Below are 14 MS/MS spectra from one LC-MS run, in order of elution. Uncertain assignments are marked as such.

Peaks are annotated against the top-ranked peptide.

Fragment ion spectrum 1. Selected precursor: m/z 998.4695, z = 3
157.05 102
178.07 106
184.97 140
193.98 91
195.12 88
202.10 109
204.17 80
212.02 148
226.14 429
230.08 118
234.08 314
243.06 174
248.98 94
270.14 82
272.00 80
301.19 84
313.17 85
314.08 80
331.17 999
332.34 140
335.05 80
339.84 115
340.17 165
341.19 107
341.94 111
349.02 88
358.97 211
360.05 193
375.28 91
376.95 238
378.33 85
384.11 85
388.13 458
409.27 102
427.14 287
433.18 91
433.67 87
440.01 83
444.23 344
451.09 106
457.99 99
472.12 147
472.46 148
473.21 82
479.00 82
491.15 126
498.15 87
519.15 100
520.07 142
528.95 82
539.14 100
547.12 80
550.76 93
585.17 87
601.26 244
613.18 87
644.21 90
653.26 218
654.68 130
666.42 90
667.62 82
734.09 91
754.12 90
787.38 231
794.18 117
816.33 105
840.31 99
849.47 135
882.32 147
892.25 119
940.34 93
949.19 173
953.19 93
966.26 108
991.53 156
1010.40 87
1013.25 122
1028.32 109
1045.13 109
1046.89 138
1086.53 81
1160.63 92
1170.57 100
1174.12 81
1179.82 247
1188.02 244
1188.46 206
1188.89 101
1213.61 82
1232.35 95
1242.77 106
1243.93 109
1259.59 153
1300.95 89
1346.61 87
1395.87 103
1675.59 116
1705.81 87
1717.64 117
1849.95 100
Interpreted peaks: 202.10: a(2), 212.02: b(2)-H2O, 230.08: b(2), 234.08: y(2), 313.17: y(3)-H2O, 331.17: y(3), 444.23: y(4), 601.26: b(5)-H2O, 787.38: y(7), 816.33: a(7), 882.32: y(15)++, 1188.02: y(21)++, 1259.59: y(11)
Assignment: QTFLEPQNSVSSEE(+57.02)TDDNKQNTLPSK 30%; or QTFLEPQNSVSSE(+57.02)ETDDNKQNTLPSK 30%; or QTFLEPQNSVSSEETDDNK(+57.02)QNTLPSK 5%
The doubt is over which residue is modified.

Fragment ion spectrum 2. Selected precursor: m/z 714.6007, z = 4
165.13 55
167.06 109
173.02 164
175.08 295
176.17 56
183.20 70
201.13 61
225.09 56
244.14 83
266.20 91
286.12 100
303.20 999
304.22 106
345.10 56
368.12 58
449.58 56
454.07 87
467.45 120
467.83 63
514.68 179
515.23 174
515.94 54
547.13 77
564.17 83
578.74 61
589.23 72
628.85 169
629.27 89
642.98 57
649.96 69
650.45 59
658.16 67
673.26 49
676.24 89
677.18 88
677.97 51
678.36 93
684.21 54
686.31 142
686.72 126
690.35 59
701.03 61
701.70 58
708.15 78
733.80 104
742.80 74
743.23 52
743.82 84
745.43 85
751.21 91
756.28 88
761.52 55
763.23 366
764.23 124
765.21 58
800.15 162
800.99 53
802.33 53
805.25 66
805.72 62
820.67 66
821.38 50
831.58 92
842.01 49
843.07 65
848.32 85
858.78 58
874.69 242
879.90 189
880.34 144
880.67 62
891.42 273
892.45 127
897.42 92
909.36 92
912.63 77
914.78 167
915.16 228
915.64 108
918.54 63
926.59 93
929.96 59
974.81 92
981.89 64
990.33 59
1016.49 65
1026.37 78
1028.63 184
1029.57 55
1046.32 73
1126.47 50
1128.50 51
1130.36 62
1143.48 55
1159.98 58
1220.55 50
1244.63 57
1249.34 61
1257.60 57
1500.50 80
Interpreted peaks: -
Assignment: no reliable match

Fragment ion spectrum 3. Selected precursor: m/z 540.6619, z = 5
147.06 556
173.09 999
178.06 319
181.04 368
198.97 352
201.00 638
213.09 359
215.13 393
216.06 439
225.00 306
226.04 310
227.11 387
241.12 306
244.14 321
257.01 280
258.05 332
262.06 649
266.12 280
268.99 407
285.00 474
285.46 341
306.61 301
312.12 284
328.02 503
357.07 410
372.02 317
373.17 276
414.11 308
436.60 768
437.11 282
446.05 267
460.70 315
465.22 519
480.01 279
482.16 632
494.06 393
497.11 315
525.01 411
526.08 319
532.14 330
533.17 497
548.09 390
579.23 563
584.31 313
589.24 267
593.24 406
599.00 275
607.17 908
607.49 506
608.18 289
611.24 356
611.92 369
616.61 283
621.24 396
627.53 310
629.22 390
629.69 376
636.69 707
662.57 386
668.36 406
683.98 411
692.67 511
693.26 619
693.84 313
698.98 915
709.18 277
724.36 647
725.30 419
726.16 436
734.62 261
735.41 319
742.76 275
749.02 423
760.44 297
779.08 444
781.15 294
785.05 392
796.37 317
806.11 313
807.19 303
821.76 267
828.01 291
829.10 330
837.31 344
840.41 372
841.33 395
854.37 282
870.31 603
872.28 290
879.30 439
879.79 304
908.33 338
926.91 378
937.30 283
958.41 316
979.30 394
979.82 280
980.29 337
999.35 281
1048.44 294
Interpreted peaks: 147.06: y(1), 173.09: a(2), 201.00: b(2), 262.06: y(2), 312.12: b(3)-NH3, 437.11: y(7)++, 589.24: y(5)-H2O, 607.17: y(5), 693.26: y(11)++, 735.41: y(6), 854.37: y(7)-H2O, 872.28: y(7), 879.30: y(14)++, 979.82: y(16)++, 1048.44: y(17)++
Assignment: LSQEFHSLEDKLDLD(+57.02)HKSEEDK 40%; or LSQEFHSLEDKLDLDH(+57.02)KSEEDK 15%; or LSQEFHSLEDKLD(+57.02)LDHKSEEDK 10%
The doubt is over which residue is modified.

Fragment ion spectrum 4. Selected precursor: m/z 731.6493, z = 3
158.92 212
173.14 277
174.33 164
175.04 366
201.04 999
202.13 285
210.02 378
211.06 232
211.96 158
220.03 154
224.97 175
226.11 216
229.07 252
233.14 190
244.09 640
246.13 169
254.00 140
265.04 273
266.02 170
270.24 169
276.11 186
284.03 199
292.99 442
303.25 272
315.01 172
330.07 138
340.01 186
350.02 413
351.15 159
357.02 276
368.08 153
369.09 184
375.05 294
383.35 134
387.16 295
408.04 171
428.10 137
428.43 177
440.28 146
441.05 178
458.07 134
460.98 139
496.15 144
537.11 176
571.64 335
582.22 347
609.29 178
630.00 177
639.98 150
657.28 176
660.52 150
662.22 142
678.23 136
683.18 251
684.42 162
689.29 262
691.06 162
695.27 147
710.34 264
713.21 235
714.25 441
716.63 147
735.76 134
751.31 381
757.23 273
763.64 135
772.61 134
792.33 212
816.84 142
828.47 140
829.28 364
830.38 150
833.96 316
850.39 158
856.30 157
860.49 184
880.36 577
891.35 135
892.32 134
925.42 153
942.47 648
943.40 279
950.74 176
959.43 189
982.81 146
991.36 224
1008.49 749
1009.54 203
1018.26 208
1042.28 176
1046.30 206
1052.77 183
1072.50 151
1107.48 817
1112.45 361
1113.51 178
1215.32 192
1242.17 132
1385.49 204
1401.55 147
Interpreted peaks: 175.04: y(1), 265.04: a(2), 292.99: b(2), 350.02: b(3), 369.09: y(3), 440.28: y(4), 582.22: y(5)-H2O, 657.28: y(6), 792.33: b(7) or y(14)-H2O++, 829.28: y(7), 830.38: y(7) 13C, 942.47: y(8), 943.40: y(8) 13C, 1112.45: y(10), 1113.51: y(10) 13C, 1401.55: y(12)
Assignment: YEGLEAEEC(+57.02)GILD(+57.02)GC(+57.02)AHGR 50%; or YEGLEAEEC(+57.02)GILDGC(+57.02)AH(+57.02)GR 20%
The doubt is over which residue is modified.

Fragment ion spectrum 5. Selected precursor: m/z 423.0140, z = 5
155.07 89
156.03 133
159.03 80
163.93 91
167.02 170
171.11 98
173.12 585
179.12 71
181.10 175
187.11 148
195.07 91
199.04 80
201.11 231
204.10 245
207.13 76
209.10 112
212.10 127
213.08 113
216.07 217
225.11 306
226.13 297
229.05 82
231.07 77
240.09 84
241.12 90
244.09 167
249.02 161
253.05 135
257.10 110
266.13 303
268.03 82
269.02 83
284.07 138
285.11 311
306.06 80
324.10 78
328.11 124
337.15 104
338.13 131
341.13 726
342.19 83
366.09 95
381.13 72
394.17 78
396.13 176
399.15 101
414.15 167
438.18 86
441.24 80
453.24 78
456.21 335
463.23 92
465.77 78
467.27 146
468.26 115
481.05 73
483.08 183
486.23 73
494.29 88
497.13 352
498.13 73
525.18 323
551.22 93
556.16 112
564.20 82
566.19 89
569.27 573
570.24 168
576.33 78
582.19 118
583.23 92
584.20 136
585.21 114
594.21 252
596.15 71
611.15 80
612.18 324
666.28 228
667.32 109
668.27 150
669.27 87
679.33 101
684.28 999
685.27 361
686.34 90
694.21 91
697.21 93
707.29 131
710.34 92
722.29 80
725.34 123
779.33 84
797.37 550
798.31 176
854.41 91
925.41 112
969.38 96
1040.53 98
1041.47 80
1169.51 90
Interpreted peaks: 171.11: y(2)++, 173.12: a(2), 201.11: b(2), 285.11: y(4)++, 324.10: y(2)-NH3, 341.13: y(2), 399.15: y(6)++, 438.18: y(3)-H2O, 456.21: y(3), 551.22: y(4)-H2O, 569.27: y(4), 570.24: y(4) 13C, 576.33: y(9)-H2O++, 666.28: y(5)-H2O, 684.28: y(5), 725.34: b(6)-NH3, 779.33: y(6)-H2O, 797.37: y(6), 798.31: y(6) 13C, 925.41: y(7), 1040.53: y(8), 1041.47: y(8) 13C, 1169.51: y(9)
Assignment: LSQEFHSLEDKLDLDH(+57.02)K 60%; or LSQEFHSLEDKLDLD(+57.02)HK 10%; or LSQEFHSLEDKLDLDHK(+57.02) 5%
The doubt is over which residue is modified.

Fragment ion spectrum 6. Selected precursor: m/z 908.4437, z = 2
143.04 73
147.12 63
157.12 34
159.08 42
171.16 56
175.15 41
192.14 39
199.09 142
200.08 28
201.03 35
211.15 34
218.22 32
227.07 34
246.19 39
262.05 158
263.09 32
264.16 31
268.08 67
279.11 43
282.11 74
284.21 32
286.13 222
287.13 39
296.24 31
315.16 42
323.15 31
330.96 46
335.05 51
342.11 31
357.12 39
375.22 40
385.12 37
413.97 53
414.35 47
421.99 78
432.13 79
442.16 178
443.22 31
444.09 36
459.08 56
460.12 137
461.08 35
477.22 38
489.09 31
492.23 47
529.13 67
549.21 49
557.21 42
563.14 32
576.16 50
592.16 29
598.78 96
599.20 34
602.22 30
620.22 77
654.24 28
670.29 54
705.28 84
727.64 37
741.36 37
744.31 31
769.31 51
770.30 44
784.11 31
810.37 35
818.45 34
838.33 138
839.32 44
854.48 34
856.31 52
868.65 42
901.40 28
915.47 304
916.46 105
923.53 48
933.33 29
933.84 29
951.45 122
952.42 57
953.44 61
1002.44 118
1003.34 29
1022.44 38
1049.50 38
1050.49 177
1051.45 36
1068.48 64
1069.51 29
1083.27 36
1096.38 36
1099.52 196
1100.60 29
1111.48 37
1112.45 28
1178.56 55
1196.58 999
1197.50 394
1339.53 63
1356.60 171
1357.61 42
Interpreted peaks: 147.12: y(1), 246.19: y(2), 432.13: a(4), 442.16: b(4)-H2O, 443.22: b(4)-H2O 13C, 460.12: b(4), 461.08: b(4) 13C, 592.16: a(5), 598.78: y(11)++, 602.22: b(5)-H2O, 620.22: b(5), 705.28: y(6), 818.45: y(7), 901.40: b(8), 915.47: y(8), 916.46: y(8) 13C, 1002.44: y(9), 1003.34: y(9) 13C, 1099.52: y(10), 1100.60: y(10) 13C, 1111.48: b(10), 1112.45: b(10) 13C, 1178.56: y(11)-H2O, 1196.58: y(11), 1197.50: y(11) 13C, 1339.53: y(12)-NH3, 1356.60: y(12), 1357.61: y(12) 13C
Assignment: (+57.02)-ALSMC(+57.02)PPSPLGC(+57.02)ELVK 70%

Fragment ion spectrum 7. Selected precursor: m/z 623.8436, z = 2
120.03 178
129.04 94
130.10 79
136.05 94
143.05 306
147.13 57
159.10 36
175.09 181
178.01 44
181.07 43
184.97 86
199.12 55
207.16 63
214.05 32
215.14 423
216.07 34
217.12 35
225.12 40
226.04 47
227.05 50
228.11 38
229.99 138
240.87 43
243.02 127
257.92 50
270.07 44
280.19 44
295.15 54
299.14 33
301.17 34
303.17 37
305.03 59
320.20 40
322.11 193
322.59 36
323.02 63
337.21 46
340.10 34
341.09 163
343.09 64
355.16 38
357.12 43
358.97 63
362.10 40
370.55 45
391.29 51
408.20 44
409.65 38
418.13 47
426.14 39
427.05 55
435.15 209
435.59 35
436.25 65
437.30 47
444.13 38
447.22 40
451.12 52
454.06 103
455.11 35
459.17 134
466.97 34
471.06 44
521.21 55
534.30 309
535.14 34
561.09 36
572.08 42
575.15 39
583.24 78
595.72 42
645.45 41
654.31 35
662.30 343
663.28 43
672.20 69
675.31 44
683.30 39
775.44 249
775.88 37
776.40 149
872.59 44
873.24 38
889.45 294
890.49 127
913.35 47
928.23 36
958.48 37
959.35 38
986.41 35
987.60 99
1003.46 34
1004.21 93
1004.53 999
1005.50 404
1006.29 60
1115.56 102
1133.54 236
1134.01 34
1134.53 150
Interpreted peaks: 120.03: imm. F, 175.09: y(1), 215.14: a(2), 225.12: b(2)-H2O, 243.02: b(2), 322.11: y(2), 340.10: b(3)-NH3, 357.12: b(3), 435.15: y(3), 444.13: a(4), 454.06: b(4)-H2O, 534.30: y(4), 535.14: y(4) 13C, 662.30: y(5), 663.28: y(5) 13C, 775.44: y(6), 890.49: y(7), 1004.53: y(8), 1005.50: y(8) 13C, 1115.56: y(9)-H2O, 1133.54: y(9)
Assignment: IENN(+0.98)LQVLFR 55%; or IEN(+0.98)NLQVLFR 25%; or IENNLQ(+0.98)VLFR 15%
The doubt is over which residue is modified.

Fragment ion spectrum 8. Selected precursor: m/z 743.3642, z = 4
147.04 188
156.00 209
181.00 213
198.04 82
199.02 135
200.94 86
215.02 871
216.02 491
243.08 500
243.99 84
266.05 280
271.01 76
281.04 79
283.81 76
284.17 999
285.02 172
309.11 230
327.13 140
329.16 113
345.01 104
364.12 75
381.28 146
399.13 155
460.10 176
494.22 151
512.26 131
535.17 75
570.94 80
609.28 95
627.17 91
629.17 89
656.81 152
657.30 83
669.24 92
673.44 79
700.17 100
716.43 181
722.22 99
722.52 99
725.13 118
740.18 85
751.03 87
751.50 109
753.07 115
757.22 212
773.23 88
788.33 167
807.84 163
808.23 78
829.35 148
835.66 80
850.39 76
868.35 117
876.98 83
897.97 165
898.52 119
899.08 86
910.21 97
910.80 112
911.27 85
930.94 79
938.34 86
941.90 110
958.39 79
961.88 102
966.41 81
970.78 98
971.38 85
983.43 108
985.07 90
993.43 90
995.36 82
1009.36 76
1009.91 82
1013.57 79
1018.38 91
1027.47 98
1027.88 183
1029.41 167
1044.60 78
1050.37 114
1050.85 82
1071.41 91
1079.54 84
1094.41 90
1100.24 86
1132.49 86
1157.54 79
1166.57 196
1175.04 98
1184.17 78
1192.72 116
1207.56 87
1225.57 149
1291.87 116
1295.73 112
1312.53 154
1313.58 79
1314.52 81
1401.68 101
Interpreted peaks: 147.04: y(1), 215.02: a(2), 243.08: b(2), 266.05: y(2)-H2O, 284.17: y(2), 399.13: y(3), 494.22: y(4)-H2O, 512.26: y(4), 609.28: y(5)-H2O, 627.17: y(5), 656.81: y(11)++, 788.33: b(7), 850.39: y(7)-H2O, 868.35: y(7), 966.41: y(8)-NH3, 971.38: y(16)++, 983.43: y(8), 1027.88: y(17)++, 1029.41: b(9), 1192.72: y(20)++, 1207.56: y(10)-H2O, 1225.57: y(10), 1312.53: y(11), 1313.58: y(11) 13C
Assignment: IESQENSKLSQ(+0.98)EFHSLEDKLDLDHK 60%; or IESQEN(+0.98)SKLSQEFHSLEDKLDLDHK 20%
The doubt is over which residue is modified.

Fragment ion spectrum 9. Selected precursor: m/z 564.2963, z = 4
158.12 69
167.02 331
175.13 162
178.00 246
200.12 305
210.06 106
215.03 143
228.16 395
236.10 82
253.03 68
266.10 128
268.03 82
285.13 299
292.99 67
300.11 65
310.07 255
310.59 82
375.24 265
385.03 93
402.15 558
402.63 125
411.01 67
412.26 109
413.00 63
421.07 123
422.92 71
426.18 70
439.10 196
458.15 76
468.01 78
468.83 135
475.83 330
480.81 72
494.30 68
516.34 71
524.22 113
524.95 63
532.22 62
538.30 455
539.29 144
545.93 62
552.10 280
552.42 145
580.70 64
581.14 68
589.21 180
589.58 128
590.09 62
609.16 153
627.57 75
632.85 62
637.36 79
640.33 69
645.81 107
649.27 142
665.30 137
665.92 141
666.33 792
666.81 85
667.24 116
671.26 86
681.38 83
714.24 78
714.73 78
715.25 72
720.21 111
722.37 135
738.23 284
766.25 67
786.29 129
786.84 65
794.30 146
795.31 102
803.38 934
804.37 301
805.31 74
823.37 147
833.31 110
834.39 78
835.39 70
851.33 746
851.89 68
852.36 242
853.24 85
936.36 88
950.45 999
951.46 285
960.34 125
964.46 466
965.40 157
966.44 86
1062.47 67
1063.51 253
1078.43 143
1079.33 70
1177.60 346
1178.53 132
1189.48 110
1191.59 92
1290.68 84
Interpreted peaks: 158.12: y(1)-NH3, 175.13: y(1), 300.11: b(2), 375.24: y(3), 402.15: y(6)++, 426.18: b(7)++, 468.83: y(11)+++, 475.83: y(7)++, 532.22: y(8)++, 538.30: y(4), 552.10: b(4), 589.21: y(9)++, 645.81: y(10)++, 649.27: y(5)-NH3, 665.30: b(5), 666.33: y(5), 794.30: b(6), 803.38: y(6), 804.37: y(6) 13C, 823.37: a(7), 833.31: b(7)-H2O, 851.33: b(7), 851.89: y(14)++, 950.45: y(7), 951.46: y(7) 13C, 964.46: b(8), 965.40: b(8) 13C, 1063.51: y(8), 1177.60: y(9), 1178.53: y(9) 13C, 1191.59: b(10), 1290.68: y(10)
Assignment: (+57.02)-LEDHLEGIINIFHQYSIR 65%; or LEDH(+57.02)LEGIINIFHQYSIR 5%
The doubt is over which residue is modified.

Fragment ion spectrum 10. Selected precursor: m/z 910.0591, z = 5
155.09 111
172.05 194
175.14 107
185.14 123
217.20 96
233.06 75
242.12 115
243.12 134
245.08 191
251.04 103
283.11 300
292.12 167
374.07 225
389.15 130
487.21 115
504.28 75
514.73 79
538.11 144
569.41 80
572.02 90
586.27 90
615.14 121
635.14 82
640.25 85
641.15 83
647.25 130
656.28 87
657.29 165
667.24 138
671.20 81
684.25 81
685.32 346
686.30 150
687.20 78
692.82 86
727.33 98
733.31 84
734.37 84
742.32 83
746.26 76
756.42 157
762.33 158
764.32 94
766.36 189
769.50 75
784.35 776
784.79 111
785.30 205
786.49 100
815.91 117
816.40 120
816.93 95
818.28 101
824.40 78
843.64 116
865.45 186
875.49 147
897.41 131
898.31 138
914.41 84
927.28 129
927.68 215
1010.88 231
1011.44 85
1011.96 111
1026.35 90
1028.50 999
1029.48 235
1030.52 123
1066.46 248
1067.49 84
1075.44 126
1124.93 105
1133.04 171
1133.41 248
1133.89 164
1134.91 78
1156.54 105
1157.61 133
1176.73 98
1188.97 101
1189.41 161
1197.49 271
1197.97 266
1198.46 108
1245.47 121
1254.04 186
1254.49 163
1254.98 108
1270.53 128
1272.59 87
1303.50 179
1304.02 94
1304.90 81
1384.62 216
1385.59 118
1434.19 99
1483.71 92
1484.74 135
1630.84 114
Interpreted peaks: 175.14: y(1), 233.06: b(2)-H2O, 251.04: b(2), 514.73: y(8)++, 640.25: y(5)-H2O, 657.29: a(6), 667.24: b(6)-H2O, 685.32: b(6), 686.30: b(6) 13C, 692.82: y(11)++, 742.32: y(12)++, 766.36: b(7)-H2O, 784.35: b(7), 815.91: y(13)++, 818.28: y(6), 865.45: y(14)++, 914.41: y(7)-NH3 or b(16)++, 1028.50: y(8), 1029.48: y(8) 13C, 1066.46: b(10), 1067.49: b(10) 13C, 1156.54: y(9), 1197.49: y(19)++, 1254.04: y(20)++, 1270.53: y(10), 1384.62: y(11), 1385.59: y(11) 13C, 1434.19: y(23)++, 1483.71: y(12), 1630.84: y(13)
Assignment: LHTDAFVPGQPFELQFLVLEN(+0.98)EYQVFVNNKPIC(+57.02)QFAHR 90%; or LHTDAFVPGQPFELQFLVLENEYQ(+0.98)VFVNNKPIC(+57.02)QFAHR 5%
The doubt is over which residue is modified.

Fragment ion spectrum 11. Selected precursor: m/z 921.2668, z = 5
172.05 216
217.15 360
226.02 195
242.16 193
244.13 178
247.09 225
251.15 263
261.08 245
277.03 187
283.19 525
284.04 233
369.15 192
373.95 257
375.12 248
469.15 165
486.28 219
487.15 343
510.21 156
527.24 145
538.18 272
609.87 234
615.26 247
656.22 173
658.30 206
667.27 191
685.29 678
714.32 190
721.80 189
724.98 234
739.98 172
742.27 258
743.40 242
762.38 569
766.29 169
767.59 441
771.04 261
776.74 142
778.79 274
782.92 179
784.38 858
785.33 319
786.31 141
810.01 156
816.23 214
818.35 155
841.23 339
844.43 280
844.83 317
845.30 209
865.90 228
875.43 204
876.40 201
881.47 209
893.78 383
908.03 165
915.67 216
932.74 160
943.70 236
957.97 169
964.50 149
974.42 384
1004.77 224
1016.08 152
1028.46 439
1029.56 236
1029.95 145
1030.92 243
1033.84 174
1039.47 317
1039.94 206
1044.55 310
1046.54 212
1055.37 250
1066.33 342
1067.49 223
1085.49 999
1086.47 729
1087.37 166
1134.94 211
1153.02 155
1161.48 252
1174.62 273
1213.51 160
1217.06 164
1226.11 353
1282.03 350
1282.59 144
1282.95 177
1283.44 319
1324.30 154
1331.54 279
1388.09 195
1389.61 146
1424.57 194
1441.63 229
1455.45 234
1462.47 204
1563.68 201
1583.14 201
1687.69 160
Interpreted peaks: 251.15: b(2), 369.15: y(2), 538.18: b(5), 667.27: b(6)-H2O, 685.29: b(6), 766.29: b(7)-H2O, 771.04: y(12)++, 784.38: b(7), 785.33: b(7) 13C, 841.23: b(15)++, 844.43: y(13)++, 875.43: y(6), 881.47: b(8), 957.97: y(15)++, 1039.47: y(16)++, 1055.37: y(25)+++, 1066.33: b(10), 1067.49: b(10) 13C, 1085.49: y(8), 1086.47: y(8) 13C, 1213.51: y(9), 1282.03: y(20)++, 1331.54: y(21)++, 1388.09: y(22)++, 1424.57: y(11)-NH3, 1441.63: y(11), 1687.69: y(13)
Assignment: LHTDAFVPGQPFELQFLVLENEYQVFVNNKPIC(+57.02)QFAH(+57.02)R 60%; or LHTDAFVPGQPFELQFLVLENEYQVFVNNK(+57.02)PIC(+57.02)QFAHR 5%
The doubt is over which residue is modified.

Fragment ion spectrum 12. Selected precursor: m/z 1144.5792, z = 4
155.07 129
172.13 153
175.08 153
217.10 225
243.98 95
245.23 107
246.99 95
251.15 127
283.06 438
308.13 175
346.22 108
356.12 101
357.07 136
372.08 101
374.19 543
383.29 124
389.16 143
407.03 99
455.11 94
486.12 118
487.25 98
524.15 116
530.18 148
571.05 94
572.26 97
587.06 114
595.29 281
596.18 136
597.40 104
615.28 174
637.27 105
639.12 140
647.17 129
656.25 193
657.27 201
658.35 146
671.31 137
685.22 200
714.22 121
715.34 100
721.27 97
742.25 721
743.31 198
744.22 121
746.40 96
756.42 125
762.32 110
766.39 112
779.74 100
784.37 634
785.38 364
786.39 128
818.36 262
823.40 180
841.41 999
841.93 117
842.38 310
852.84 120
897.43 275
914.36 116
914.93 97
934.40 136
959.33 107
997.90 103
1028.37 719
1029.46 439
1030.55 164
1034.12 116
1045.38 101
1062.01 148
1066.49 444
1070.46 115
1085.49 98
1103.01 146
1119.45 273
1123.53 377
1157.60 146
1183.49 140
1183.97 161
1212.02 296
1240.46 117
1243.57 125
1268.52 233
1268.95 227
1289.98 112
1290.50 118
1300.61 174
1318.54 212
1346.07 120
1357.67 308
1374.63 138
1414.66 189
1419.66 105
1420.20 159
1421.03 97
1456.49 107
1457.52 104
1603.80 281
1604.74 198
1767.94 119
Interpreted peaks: 175.08: y(1), 308.13: b(2), 383.29: y(3), 524.15: b(4), 530.18: y(4), 595.29: b(5), 596.18: b(5) 13C, 658.35: y(5), 742.25: b(6), 743.31: b(6) 13C, 818.36: y(6), 823.40: b(7)-H2O, 841.41: b(7), 1028.37: y(8), 1029.46: y(8) 13C, 1062.01: y(17)++, 1123.53: b(10), 1183.49: y(19)++ or b(30)+++, 1243.57: y(10), 1357.67: y(11), 1420.20: y(23)++, 1603.80: y(13)
Assignment: LH(+57.02)TDAFVPGQPFELQFLVLENEYQVFVNSKPIC(+57.02)QFAHR 40%; or (+57.02)-LHTDAFVPGQPFELQFLVLENEYQVFVNSKPIC(+57.02)QFAHR 20%; or LHTD(+57.02)AFVPGQPFELQFLVLENEYQVFVNSKPIC(+57.02)QFAHR 10%
The doubt is over which residue is modified.

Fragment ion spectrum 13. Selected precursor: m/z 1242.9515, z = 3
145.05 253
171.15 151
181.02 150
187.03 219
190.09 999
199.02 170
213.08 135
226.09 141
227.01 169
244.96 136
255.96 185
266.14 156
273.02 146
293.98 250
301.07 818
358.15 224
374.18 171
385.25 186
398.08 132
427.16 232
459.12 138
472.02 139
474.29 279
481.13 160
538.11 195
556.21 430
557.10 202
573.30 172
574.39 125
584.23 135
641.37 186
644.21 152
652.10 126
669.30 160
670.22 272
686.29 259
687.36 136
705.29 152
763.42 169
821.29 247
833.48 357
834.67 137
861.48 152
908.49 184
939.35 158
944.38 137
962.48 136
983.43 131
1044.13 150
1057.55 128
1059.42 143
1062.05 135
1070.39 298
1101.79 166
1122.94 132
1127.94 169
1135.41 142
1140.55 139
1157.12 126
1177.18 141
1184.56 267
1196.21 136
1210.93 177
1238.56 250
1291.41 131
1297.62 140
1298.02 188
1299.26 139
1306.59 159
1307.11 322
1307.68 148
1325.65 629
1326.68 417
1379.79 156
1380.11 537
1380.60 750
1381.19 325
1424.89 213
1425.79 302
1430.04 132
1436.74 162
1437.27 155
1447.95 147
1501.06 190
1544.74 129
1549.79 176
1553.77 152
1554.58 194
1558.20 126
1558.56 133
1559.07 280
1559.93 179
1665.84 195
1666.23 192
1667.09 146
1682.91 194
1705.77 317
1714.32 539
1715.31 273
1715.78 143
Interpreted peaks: 145.05: a(1), 181.02: y(3)++, 301.07: b(2), 398.08: b(3), 474.29: y(4), 481.13: b(4)-H2O, 573.30: y(5), 584.23: a(5), 686.29: y(6), 687.36: y(6) 13C, 833.48: y(7), 834.67: y(7) 13C, 962.48: y(8), 1127.94: y(19)++, 1184.56: y(20)++, 1238.56: y(10), 1306.59: y(22)++, 1325.65: y(11), 1326.68: y(11) 13C, 1380.11: y(23)++, 1447.95: b(24)++, 1501.06: y(25)++, 1553.77: y(13), 1558.56: y(26)++, 1665.84: y(28)++, 1714.32: y(29)++
Assignment: (+57.02)-DQPTIDEIFQDLDTNKDKEVSFEEFIVLVSR 60%; or D(+57.02)QPTIDEIFQDLDTNKDKEVSFEEFIVLVSR 10%
The doubt is over which residue is modified.

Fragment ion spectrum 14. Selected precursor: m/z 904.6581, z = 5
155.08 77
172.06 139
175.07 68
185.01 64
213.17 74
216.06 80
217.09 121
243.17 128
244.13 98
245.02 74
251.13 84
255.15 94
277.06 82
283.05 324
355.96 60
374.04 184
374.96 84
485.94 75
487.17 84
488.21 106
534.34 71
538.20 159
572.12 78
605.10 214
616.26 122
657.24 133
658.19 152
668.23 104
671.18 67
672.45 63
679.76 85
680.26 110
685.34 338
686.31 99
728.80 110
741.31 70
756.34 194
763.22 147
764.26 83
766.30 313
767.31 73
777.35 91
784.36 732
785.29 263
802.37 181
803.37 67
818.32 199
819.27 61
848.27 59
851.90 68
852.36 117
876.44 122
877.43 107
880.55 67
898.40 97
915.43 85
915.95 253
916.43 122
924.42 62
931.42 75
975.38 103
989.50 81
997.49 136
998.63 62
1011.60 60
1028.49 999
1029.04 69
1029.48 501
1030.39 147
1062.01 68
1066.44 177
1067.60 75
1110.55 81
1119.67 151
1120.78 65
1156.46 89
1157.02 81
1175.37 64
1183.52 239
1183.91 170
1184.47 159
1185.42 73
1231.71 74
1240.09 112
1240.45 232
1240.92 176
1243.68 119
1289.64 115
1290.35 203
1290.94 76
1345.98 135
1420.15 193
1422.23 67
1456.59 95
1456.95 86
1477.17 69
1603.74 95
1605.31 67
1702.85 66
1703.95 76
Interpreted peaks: 175.07: y(1), 251.13: b(2), 538.20: b(5), 658.19: y(5), 685.34: b(6), 686.31: b(6) 13C, 728.80: y(12)++, 756.34: a(7), 766.30: b(7)-H2O, 767.31: b(7)-H2O 13C, 777.35: b(14)++, 784.36: b(7), 785.29: b(7) 13C, 802.37: y(13)++, 818.32: y(6), 819.27: y(6) 13C, 851.90: y(14)++, 898.40: y(22)+++, 915.95: y(15)++, 931.42: y(7), 997.49: y(16)++, 1028.49: y(8), 1062.01: y(17)++, 1066.44: b(10), 1067.60: b(10) 13C, 1119.67: y(18)++ or y(27)+++, 1156.46: y(9), 1183.91: y(19)++, 1231.71: y(20)-H2O++, 1243.68: y(10), 1290.35: y(21)++, 1420.15: y(23)++, 1456.59: y(12), 1603.74: y(13), 1605.31: y(26)++, 1702.85: y(14), 1703.95: y(14) 13C
Assignment: LHTDAFVPGQPFELQFLVLEN(+0.98)EYQVFVNSKPIC(+57.02)QFAHR 60%; or LHTDAFVPGQ(+0.98)PFELQFLVLENEYQVFVNSKPIC(+57.02)QFAHR 20%; or LHTDAFVPGQPFELQ(+0.98)FLVLENEYQVFVNSKPIC(+57.02)QFAHR 10%; or LHTDAFVPGQPFELQFLVLENEYQVFVNSKPIC(+57.02)QFAHR selected as M+1 5%

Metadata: The peptides result from digestion with trypsin. Fragmentation was done with HCD. Expect fragment mass errors of up to 0.5 m/z.